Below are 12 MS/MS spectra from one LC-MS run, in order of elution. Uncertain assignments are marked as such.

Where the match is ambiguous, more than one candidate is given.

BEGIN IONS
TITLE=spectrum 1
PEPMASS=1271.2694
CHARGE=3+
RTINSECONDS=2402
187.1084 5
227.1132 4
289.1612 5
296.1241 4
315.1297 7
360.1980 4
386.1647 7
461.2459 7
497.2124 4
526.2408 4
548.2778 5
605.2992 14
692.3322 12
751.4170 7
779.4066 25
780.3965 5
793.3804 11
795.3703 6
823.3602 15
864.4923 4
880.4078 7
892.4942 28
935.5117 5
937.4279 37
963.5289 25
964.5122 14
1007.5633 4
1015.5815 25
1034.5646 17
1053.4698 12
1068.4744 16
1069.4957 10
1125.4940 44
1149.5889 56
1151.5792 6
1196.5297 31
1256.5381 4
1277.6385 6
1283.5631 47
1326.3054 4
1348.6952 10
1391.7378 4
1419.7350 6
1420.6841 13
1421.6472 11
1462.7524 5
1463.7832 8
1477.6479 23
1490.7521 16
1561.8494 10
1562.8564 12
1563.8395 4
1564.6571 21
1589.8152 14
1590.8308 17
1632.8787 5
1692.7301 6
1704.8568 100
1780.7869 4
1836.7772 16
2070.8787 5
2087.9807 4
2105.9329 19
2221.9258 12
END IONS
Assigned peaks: y2+ +NR (289.1612) | y3+ +A (360.1980) | y4+ +T (461.2459) | y5+ +S (548.2778) | y6+ +G (605.2992) | y7+ +S (692.3322) | y8+ +T (793.3804) | y9+ +S (880.4078) | y10+ +G (937.4279) | y11+ +M (1068.4744) | y12+ +G (1125.4940) | y13+ +A (1196.5297) | y14+ +S (1283.5631) | y16+ +GH (1477.6479) | y17+ +S (1564.6571) | y18+ +Q (1692.7301) | y20+ +GS (1836.7772) | y23+ +PTA (2105.9329) | y23++ (1053.4698) | b7+ (779.4066) | b8+ +L (892.4942) | b9+ +A (963.5289) | b10+ +A (1034.5646) | b11+ +D (1149.5889) | b12+ +Q (1277.6385) | b13+ +A (1348.6952) | b14+ +A (1419.7350) | b15+ +A (1490.7521) | b16+ +V (1589.8152) | b17+ +D (1704.8568) | b2-NH3+ (227.1132) | a8+ (864.4923) | ADQ internal (315.1297) | AADQ internal (386.1647) | b16+ iso1 (1590.8308)
Possible sequences:
  SRYGTTILAADQAAAVDPTAGSQSGHSAGMGSTSGSTANR via the M+2 peak (confidence 99%)
Modifications: none
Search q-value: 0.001
Measured neutral mass: 3810.786 Da (M+2 peak)
Order not shown by the fragments: S1-I7, P18-A20, G21-S22, G25-H26, N39-R40

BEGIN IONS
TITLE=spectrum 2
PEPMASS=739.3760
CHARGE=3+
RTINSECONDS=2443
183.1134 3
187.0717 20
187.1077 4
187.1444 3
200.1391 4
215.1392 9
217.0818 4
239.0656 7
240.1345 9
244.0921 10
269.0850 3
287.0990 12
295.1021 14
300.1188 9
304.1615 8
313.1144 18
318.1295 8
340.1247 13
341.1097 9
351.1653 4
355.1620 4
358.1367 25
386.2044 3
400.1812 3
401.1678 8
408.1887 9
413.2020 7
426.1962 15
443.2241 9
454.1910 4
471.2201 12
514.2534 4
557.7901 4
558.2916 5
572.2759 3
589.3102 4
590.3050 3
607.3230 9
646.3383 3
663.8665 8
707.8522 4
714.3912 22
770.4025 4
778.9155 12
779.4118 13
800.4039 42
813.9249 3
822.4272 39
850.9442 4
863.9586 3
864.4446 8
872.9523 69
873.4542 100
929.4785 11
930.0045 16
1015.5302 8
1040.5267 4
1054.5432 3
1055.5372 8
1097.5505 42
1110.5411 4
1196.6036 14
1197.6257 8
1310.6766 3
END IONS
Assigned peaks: y5+ (589.3102) | y6+ +G (646.3383) | y8+ +PG (800.4039) | y11++ +GTR (557.7901) | y12++ +V (607.3230) | y13++ +L (663.8665) | y14++ +T (714.3912) | y15++ +E (778.9155) | y16++ +S (822.4272) | y17++ +T (872.9523) | b2+ +AD (187.0717) | b3+ +G (244.0921) | b4+ +N (358.1367) | b5+ +I (471.2201) | y10-NH3+ (1040.5267) | y11-NH3+ (1097.5505) | y12-NH3+ (1196.6036) | y15-NH3++ (770.4025) | y16-NH3++ (813.9249) | y17-H2O++ (863.9586) | y17-NH3++ (864.4446) | b4-H2O+ (340.1247) | b4-NH3+ (341.1097) | b5-NH3+ (454.1910) | a5+ (443.2241) | IT-CO internal (187.1444) | IT internal (215.1392) | SE internal (217.0818) | DGN internal (287.0990) | TSE-H2O internal (300.1188) | TSE internal (318.1295) | GNIT internal (386.2044) | DGNI internal (400.1812) | y11++ iso1 (558.2916) | y15++ iso1 (779.4118) | y17++ iso1 (873.4542)
Possible sequences:
  ADGNITSETLVGTRPGGPPGYR via the M+1 peak (confidence 99%)
Modifications: none
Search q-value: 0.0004
Measured neutral mass: 2215.106 Da (M+1 peak)
Order not shown by the fragments: A1-D2, G12-R14, P15-G16, P18-R22

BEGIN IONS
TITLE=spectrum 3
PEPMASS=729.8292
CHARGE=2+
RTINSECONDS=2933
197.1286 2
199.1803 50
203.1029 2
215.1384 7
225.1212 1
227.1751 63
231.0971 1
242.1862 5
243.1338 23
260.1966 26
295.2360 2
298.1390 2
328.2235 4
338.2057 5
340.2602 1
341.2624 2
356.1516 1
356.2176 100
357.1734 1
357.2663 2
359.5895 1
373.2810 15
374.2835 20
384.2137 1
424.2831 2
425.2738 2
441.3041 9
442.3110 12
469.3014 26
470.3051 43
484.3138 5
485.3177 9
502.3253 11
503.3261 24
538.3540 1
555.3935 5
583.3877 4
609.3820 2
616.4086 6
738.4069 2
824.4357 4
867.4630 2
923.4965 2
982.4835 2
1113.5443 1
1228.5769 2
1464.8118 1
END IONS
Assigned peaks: y4+ (538.3540) | y5+ +A (609.3820) | y7+ +EE (867.4630) | y8+ +D (982.4835) | y9+ +M (1113.5443) | y10+ +D (1228.5769) | b2+ +TE (231.0971) | a2+ (203.1029)
Possible sequences:
  TEDMDEEAILHR (confidence 75%)
  anything else (confidence 25%)
Measured neutral mass: 1457.644 Da

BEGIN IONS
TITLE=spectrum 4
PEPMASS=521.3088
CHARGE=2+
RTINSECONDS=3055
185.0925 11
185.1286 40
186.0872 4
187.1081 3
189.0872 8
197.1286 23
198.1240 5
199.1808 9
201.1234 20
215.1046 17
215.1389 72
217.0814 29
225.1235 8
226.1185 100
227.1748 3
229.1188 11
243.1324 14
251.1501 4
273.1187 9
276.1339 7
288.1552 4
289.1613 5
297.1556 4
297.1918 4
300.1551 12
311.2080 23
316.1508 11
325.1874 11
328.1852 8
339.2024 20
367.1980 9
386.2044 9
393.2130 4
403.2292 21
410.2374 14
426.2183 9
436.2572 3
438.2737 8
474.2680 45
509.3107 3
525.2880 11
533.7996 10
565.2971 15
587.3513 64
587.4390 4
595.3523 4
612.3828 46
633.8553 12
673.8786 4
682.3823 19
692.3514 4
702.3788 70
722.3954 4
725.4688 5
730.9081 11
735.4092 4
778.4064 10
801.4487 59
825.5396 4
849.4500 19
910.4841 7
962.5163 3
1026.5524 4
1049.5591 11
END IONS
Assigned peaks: y5+ (612.3828) | y6+ +L (725.4688) | b2+ +TD (217.0814) | b3+ +V (316.1508) | y5-NH3+ (595.3523) | b7-H2O+ (735.4092) | a2+ (189.0872) | a3+ (288.1552)
Possible sequences:
  TDVLPQVLR via the M+1 peak (confidence 35%)
  anything else (confidence 65%)
Measured neutral mass: 1040.603 Da (M+1 peak)

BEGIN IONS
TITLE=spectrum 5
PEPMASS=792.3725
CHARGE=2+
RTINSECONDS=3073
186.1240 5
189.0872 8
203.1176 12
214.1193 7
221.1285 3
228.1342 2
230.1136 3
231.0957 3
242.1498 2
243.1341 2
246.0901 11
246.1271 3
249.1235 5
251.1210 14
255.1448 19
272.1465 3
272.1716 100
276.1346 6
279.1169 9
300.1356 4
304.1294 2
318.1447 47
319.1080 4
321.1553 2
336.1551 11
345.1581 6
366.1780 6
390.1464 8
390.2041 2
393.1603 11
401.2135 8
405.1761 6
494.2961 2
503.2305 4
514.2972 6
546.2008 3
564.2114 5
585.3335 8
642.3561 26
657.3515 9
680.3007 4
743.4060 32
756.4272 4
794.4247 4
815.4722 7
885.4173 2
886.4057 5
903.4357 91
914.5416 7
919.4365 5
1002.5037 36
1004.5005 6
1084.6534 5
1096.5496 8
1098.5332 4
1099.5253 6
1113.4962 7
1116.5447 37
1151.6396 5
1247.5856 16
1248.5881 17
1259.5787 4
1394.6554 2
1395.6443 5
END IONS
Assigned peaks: y2+ +PR (272.1716) | y3+ +E (401.2135) | y4+ +L (514.2972) | y5+ +A (585.3335) | y6+ +G (642.3561) | y7+ +T (743.4060) | y8+ +C(cam) (903.4357) | y9+ +V (1002.5037) | y10+ +N (1116.5447) | y11+ +M (1247.5856) | y12+ +F (1394.6554) | b2+ +ST (189.0872) | b3+ +F (336.1551) | b6+ +MNV (680.3007) | y2-NH3+ (255.1448) | y8-H2O+ (885.4173) | y8-NH3+ (886.4057) | y10-H2O+ (1098.5332) | y10-NH3+ (1099.5253) | b3-H2O+ (318.1447) | b5-NH3+ (564.2114) | NV-CO internal (186.1240) | NV internal (214.1193) | TF-CO internal (221.1285) | TGA internal (230.1136) | GAL internal (242.1498) | LE internal (243.1341) | MN internal (246.0901) | TF internal (249.1235) | FM-CO internal (251.1210) | FM internal (279.1169) | C(cam)TG internal (319.1080) | MNV internal (345.1581) | C(cam)TGA internal (390.1464) | FMN internal (393.1603) | y11+ iso1 (1248.5881)
Possible sequences:
  STFMNVC(cam)TGALEPR via the M+1 peak (confidence 99%)
Modifications: carbamidomethylation on C7
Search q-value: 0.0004
Measured neutral mass: 1582.730 Da (M+1 peak)
Order not shown by the fragments: S1-T2, P13-R14

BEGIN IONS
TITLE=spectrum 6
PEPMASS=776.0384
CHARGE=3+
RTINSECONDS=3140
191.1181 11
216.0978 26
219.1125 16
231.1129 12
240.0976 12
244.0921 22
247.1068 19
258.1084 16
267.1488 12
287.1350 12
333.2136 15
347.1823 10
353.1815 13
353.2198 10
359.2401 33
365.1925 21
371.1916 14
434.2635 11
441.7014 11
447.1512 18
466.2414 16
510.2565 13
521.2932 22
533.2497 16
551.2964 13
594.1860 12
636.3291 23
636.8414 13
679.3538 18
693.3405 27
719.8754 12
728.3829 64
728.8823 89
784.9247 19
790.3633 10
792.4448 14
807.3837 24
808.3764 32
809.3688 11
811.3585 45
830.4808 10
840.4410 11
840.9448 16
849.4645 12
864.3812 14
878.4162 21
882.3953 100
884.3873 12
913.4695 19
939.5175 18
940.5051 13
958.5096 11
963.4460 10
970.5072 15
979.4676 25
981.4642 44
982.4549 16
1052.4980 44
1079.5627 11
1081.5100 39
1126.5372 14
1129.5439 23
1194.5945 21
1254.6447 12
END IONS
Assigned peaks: y3+ +SVK (333.2136) | y4+ +T (434.2635) | y5+ +S (521.2932) | y7+ +GD (693.3405) | y8+ +N (807.3837) | y9+ +A (878.4162) | y10+ +T (979.4676) | y11+ +F (1126.5372) | b3+ +NIH (365.1925) | b4+ +T (466.2414) | b7+ +SEE (811.3585) | b8+ +A (882.3953) | b8++ (441.7014) | b9+ +V (981.4642) | b10+ +A (1052.4980) | y8-NH3+ (790.3633) | b3-H2O+ (347.1823) | b8-H2O+ (864.3812) | b9-H2O+ (963.4460) | b15-NH3++ (808.3764) | AF-CO internal (191.1181) | AF internal (219.1125) | TAN internal (287.1350) | EAVA internal (371.1916)
Possible sequences:
  NIHTSEEAVAFFTANGDSTSVK via the M+1 peak (confidence 99%)
Modifications: none
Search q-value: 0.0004
Measured neutral mass: 2325.093 Da (M+1 peak)
Order not shown by the fragments: N1-H3, S5-E7, G16-D17, S20-K22

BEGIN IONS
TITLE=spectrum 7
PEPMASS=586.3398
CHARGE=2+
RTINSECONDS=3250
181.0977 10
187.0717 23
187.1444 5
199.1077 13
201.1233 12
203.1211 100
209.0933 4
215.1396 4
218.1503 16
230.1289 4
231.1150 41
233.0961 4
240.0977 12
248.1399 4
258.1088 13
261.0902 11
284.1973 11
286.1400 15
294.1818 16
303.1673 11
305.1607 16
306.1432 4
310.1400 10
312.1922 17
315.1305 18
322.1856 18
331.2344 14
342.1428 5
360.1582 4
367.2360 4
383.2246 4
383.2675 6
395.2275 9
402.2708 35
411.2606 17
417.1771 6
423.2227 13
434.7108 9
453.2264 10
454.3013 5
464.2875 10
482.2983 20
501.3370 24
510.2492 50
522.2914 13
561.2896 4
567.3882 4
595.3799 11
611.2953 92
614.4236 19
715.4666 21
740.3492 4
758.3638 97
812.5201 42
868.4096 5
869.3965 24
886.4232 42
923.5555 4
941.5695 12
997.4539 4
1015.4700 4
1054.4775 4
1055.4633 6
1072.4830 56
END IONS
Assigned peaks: y2+ +AK (218.1503) | y3+ +L (331.2344) | y4+ +A (402.2708) | y5+ +V (501.3370) | y6+ +L (614.4236) | y7+ +T (715.4666) | y8+ +P (812.5201) | y9+ +E (941.5695) | b2+ +VM (231.1150) | b3+ +E (360.1582) | y2-NH3+ (201.1233) | y9-H2O+ (923.5555) | b3-H2O+ (342.1428) | a2+ (203.1211) | LVA internal (284.1973) | PTL-H2O internal (294.1818) | PTL internal (312.1922) | PTLV internal (411.2606) | PTLVA internal (482.2983) | PTLVAL internal (595.3799)
Possible sequences:
  VMEPTLVALAK (confidence 99%)
Modifications: none
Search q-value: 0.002
Measured neutral mass: 1170.665 Da
Order not shown by the fragments: V1-M2, A10-K11

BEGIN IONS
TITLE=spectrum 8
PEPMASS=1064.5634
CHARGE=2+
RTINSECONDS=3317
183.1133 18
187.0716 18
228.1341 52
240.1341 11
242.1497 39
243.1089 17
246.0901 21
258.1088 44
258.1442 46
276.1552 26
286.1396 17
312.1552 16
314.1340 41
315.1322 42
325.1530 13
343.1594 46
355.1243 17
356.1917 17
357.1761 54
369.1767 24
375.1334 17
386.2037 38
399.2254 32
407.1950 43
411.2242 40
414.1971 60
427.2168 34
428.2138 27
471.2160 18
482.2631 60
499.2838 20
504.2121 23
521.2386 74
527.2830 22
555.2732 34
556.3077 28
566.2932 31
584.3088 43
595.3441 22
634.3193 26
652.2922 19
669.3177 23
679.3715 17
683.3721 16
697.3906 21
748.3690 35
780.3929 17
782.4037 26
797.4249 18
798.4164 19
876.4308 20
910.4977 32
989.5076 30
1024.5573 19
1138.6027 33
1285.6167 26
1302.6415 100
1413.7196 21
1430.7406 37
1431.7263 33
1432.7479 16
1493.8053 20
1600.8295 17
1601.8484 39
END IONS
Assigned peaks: y2+ +EK (276.1552) | y3+ +M (407.1950) | y4+ +N (521.2386) | y5+ +I (634.3193) | y6+ +N (748.3690) | y7+ +Q (876.4308) | y8+ +I (989.5076) | y11+ +PTD (1302.6415) | y12+ +K (1430.7406) | y14+ +GI (1600.8295) | b3+ +GVA (228.1341) | b4+ +D (343.1594) | b5+ +A (414.1971) | b6+ +L (527.2830) | b7+ +G (584.3088) | b8+ +I (697.3906) | b12+ (1138.6027) | b15+ +IQN (1493.8053) | y2-H2O+ (258.1442) | y4-NH3+ (504.2121) | y11-NH3+ (1285.6167) | y12-NH3+ (1413.7196) | b4-H2O+ (325.1530) | b7-H2O+ (566.2932) | b8-H2O+ (679.3715) | a5+ (386.2037) | a6+ (499.2838) | a7+ (556.3077) | AD internal (187.0716) | IQ internal (242.1497) | QN internal (243.1089) | NM internal (246.0901) | ADA internal (258.1088) | VAD internal (286.1396) | PTD internal (314.1340) | IQN internal (356.1917) | DIQ internal (357.1761) | NME internal (375.1334) | PTDI internal (427.2168) | DIQN internal (471.2160) | PTDIQ internal (555.2732) | PTDIQN internal (669.3177)
Possible sequences:
  GVADALGIKPTDIQNINMEK via the M+1 peak (confidence 99%)
Modifications: none
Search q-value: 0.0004
Measured neutral mass: 2127.112 Da (M+1 peak)
Order not shown by the fragments: G1-A3, P10-D12, E19-K20

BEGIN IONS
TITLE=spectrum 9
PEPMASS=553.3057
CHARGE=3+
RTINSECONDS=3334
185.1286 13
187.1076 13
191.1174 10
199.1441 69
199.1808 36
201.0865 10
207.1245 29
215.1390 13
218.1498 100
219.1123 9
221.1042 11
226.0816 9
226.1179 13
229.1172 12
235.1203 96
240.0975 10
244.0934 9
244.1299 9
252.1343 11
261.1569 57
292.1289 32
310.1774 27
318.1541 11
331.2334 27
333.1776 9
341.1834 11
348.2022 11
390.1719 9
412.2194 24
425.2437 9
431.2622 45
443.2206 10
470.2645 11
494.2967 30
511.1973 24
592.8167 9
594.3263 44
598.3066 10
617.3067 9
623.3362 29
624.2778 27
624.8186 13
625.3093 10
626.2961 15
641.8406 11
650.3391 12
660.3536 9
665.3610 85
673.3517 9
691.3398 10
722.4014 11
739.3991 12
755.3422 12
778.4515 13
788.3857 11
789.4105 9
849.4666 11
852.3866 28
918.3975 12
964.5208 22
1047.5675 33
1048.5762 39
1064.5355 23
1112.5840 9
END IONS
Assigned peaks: y2+ +AK (218.1498) | y3+ +L (331.2334) | y4+ +Y (494.2967) | y5+ +E (623.3362) | y6+ +V (722.4014) | y10++ (624.8186) | y11++ +P (673.3517) | b2+ +VV (199.1441) | y9-CH4SO+ (1047.5675) | y10-CH4SO++ (592.8167) | IPH internal (348.2022) | M(ox)EL internal (390.1719) | PHM(ox)E internal (511.1973) | PHM(ox)EL internal (624.2778) | y9-CH4SO+ iso1 (1048.5762)
Possible sequences:
  VVIPHM(ox)ELVEYLAK via the M+1 peak (confidence 99%)
Modifications: oxidation on M6
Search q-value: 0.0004
Measured neutral mass: 1656.895 Da (M+1 peak)
Order not shown by the fragments: H5-L8, A13-K14

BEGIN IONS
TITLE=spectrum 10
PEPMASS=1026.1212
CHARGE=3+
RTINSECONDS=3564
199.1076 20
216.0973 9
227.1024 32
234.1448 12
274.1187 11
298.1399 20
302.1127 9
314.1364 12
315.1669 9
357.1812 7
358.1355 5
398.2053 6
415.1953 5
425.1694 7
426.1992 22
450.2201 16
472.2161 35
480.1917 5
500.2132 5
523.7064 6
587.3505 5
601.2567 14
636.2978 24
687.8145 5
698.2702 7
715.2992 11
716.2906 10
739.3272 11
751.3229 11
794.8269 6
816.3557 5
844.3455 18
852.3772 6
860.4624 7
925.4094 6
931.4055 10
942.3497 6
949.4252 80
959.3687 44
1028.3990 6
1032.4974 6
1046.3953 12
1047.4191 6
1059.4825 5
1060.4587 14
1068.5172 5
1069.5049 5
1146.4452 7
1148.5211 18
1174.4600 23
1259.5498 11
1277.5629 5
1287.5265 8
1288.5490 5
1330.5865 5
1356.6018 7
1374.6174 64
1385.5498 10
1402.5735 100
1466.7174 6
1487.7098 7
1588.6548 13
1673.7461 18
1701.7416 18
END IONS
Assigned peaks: y2+ +SK (234.1448) | y4+ +SE (450.2201) | y5+ +W (636.2978) | y6+ +D (751.3229) | y7+ +T (852.3772) | y8+ +P (949.4252) | y10+ +AQ (1148.5211) | y11+ +E (1277.5629) | y12+ +P (1374.6174) | y12++ (687.8145) | y13+ +L (1487.7098) | b3+ +REA (357.1812) | b4+ +D (472.2161) | b5+ +E (601.2567) | b6+ +N (715.2992) | b7+ +E (844.3455) | b8+ +D (959.3687) | b8++ (480.1917) | b9+ +S (1046.3953) | b9++ (523.7064) | b10+ +Q (1174.4600) | b11+ +L (1287.5265) | b12+ +D (1402.5735) | b13+ +W (1588.6548) | b13++ (794.8269) | b14+ +L (1701.7416) | y8-H2O+ (931.4055) | y9-H2O+ (1059.4825) | y9-NH3+ (1060.4587) | y11-H2O+ (1259.5498) | y12-H2O+ (1356.6018) | b6-NH3+ (698.2702) | b8-NH3+ (942.3497) | b9-H2O+ (1028.3990) | b12-NH3+ (1385.5498) | a14+ (1673.7461) | PT internal (199.1076) | SQ internal (216.0973) | PE internal (227.1024) | WS internal (274.1187) | PEA internal (298.1399) | DW internal (302.1127) | PTD internal (314.1364) | AQPT internal (398.2053) | LDW internal (415.1953) | PEAQ internal (426.1992) | PTDW internal (500.2132) | PTDWSE internal (716.2906)
Possible sequences:
  READENEDSQLDWLPEAQPTDWSESK via the M+1 peak (confidence 99%)
Modifications: none
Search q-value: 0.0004
Measured neutral mass: 3075.342 Da (M+1 peak)
Order not shown by the fragments: R1-A3, A17-Q18, S23-E24, S25-K26

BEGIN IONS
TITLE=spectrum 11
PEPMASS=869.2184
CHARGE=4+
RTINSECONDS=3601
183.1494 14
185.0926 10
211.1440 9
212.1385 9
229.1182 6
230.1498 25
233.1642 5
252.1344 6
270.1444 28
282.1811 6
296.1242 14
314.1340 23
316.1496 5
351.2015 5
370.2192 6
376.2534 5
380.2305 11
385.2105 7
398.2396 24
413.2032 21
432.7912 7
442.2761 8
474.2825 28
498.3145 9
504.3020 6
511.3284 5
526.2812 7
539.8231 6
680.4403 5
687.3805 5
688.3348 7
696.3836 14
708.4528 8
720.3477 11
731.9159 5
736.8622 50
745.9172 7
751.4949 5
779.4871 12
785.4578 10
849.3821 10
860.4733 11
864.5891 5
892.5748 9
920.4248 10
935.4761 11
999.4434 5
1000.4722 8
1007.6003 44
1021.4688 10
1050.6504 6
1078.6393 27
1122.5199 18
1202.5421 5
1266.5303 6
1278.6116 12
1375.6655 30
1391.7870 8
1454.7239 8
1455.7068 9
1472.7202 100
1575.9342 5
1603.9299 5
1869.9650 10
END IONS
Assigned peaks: y3+ +LWR (474.2825) | y5+ +MD (720.3477) | y6+ +E (849.3821) | y7+ +A (920.4248) | y8+ +T (1021.4688) | y9+ +T (1122.5199) | y11+ +GV (1278.6116) | y12+ +P (1375.6655) | y12++ (688.3348) | y13+ +P (1472.7202) | y13++ (736.8622) | y17+ (1869.9650) | y17++ (935.4761) | b3+ +VNR (370.2192) | b4+ +K (498.3145) | b6+ +PL (708.4528) | b7+ +A (779.4871) | b8+ +I (892.5748) | b9+ +D (1007.6003) | b9++ (504.3020) | b10+ +A (1078.6393) | b10++ (539.8231) | b13++ +PSE (696.3836) | b14++ +V (745.9172) | b15+ +L (1603.9299) | y13-H2O+ (1454.7239) | y13-NH3+ (1455.7068) | b13-H2O++ (687.3805) | a7+ (751.4949) | PL-CO internal (183.1494) | PS internal (185.0926) | PL internal (211.1440) | TK-H2O internal (212.1385) | ID internal (229.1182) | TK internal (230.1498) | PPG internal (252.1344) | PAT internal (270.1444) | PLA internal (282.1811) | PSE-H2O internal (296.1242) | PSE internal (314.1340) | SEV internal (316.1496) | PPGV internal (351.2015) | KPPG internal (380.2305) | PATK internal (398.2396) | PSEV internal (413.2032)
Possible sequences:
  VNRKPLAIDAPSEVLPATKPPGVTTAEMDLWR via the M+1 peak (confidence 99%)
Modifications: none
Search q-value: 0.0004
Measured neutral mass: 3472.844 Da (M+1 peak)
Order not shown by the fragments: V1-R3, P5-L6, P11-E13, P16-K19, G22-V23, M28-D29, L30-R32

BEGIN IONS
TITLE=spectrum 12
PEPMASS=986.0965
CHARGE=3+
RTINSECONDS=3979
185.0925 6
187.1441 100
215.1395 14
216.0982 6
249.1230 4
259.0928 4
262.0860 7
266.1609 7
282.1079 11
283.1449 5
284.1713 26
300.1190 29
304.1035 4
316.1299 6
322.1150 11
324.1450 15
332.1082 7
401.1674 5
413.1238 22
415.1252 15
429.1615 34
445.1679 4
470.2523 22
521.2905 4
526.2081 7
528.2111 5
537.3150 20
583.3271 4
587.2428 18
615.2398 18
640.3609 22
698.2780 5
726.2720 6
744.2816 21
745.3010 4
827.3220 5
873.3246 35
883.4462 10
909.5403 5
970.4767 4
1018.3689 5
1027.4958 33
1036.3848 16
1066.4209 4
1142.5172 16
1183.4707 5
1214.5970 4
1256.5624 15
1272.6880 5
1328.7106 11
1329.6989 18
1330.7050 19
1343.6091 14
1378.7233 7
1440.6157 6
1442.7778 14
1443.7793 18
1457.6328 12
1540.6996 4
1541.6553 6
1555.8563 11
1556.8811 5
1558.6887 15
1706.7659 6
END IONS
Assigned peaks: y2+ +HK (284.1713) | y3+ +W (470.2523) | y4+ +L (583.3271) | y5+ +G (640.3609) | y7+ +NE (883.4462) | y8+ +S (970.4767) | y9+ +G (1027.4958) | y10+ +D (1142.5172) | y11+ +N (1256.5624) | y12+ +S (1343.6091) | y13+ +N (1457.6328) | y14+ +T (1558.6887) | b2+ +TL (215.1395) | y2-H2O+ (266.1609) | y13-NH3+ (1440.6157) | y14-H2O+ (1540.6996) | y14-NH3+ (1541.6553) | a2+ (187.1441) | PSD-H2O internal (282.1079) | PSD internal (300.1190) | SDE internal (332.1082) | PSDE internal (429.1615) | PSDEW internal (615.2398) | PSDEWE internal (744.2816)
Possible sequences:
  TLPSDEWEEYFTNSNDGSNEGLWHK via the M+1 peak (confidence 99%)
Modifications: none
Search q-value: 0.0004
Measured neutral mass: 2955.268 Da (M+1 peak)
Order not shown by the fragments: T1-L2, P3-F11, N19-E20, H24-K25

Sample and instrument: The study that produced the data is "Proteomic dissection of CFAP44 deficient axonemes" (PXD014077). Species of origin: Leishmania mexicana MHOM/GT/2001/U1103. The sample: strain: MHOM/GT/2001/U1103 Cas9 T7; material: flagellar skeletons (axonemes) of promastigotes; genotype: parental (Cas9 T7); extract: detergent- and salt-insoluble flagellar skeleton fraction. The digest was prepared with trypsin. The measurements used Q Exactive as the mass spectrometer and HCD for fragmentation.